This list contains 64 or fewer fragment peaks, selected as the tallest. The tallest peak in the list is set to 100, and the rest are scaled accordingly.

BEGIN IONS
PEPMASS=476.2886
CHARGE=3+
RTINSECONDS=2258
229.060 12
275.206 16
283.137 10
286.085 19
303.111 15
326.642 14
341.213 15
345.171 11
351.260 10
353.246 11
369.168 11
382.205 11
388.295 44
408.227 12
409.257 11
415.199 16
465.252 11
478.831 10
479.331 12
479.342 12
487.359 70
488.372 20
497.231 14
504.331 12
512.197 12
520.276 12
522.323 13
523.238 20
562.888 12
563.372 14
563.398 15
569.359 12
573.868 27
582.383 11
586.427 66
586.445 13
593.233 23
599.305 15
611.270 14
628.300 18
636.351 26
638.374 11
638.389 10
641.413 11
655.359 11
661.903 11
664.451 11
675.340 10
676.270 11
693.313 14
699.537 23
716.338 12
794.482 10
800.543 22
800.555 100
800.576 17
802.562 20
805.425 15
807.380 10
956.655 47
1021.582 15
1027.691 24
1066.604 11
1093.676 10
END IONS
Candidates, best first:
- NMGPAGVTLVVIKK | 99%
Modified residues: none | Theoretical neutral mass: 1425.8378 Da | Precursor mass error: +4.3 ppm | Cleavages seen: 8 of 13 | Source protein: Phosphoserine aminotransferase (serC, A0A3M7LCU4) | Position in protein: 194-207 | Organism: Chryseobacterium nematophagum
What each peak is:
ion	m/z
b2-NH3	229.06
y2	275.21
internal GPAG	283.14
b3-NH3	286.09
b3	303.11
y3	388.30
y9++	478.83
y4	487.36
y12-H2O++	582.38
y5	586.43
y7	800.56
y9	956.66
y10	1027.69

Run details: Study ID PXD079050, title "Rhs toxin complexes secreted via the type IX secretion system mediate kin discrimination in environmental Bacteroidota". This sample is of Chryseobacterium nematophagum origin. Experimental condition: material: culture supernatant (secreted proteins); genotype: wild type; time: overnight culture; extract: TCA precipitation. The digest was prepared with trypsin. Tandem mass spectra were obtained on timsTOF HT.